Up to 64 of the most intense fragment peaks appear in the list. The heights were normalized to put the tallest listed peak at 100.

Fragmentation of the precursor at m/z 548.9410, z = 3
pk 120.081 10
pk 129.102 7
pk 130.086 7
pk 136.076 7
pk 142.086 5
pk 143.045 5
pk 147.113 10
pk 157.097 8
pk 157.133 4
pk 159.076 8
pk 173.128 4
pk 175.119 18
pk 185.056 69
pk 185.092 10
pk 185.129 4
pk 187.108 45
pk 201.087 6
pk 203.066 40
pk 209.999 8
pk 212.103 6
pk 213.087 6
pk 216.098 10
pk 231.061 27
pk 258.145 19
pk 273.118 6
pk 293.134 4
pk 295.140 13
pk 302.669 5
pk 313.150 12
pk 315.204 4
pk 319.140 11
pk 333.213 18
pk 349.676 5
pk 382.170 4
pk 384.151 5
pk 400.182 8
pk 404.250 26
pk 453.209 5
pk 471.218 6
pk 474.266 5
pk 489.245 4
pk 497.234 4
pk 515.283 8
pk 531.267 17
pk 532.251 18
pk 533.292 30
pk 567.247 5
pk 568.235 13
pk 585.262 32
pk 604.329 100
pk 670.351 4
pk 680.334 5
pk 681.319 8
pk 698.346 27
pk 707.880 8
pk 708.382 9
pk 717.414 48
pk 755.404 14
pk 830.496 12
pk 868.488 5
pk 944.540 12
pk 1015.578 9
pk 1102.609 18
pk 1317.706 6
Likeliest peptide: DDPSQSANLLAEAK[+58.0055]K
Probability correct: 75%
Assigned peaks:
y1 147.113
y2 333.213
y3 404.250
y4 533.292
y5 604.329
y5^2+ 302.669
y6 717.414
y7 830.496
y8 944.540
y9 1015.578
y10 1102.609
y12 1317.706
y13^2+ 707.880
b2 231.061
y1-H2O 129.102
y1-NH3 130.086
y2-H2O 315.204
y4-H2O 515.283
y4-H2O^2+ 258.145
a2 203.066
internal PS-CO 157.097
internal LA-CO 157.133
internal SA 159.076
internal PS 185.092
internal LA 185.129
internal AE 201.087
internal DP 213.087
internal SQ 216.098
internal SAN 273.118
internal PSQ-H2O 295.140
internal PSQ 313.150
internal PSQS 400.182
internal PSQSA 471.218
internal PSQSAN 585.262
y13^2+ isotope 708.382

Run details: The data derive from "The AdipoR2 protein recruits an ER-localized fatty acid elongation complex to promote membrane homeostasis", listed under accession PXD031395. The study covers Caenorhabditis elegans and Homo sapiens. Recorded for this sample: strain: HEK293; material: cells; extract: anti-HA immunoprecipitate; method: Q Exactive HF, HCD. Enzyme used for proteolysis: trypsin. Fragmentation technique: HCD.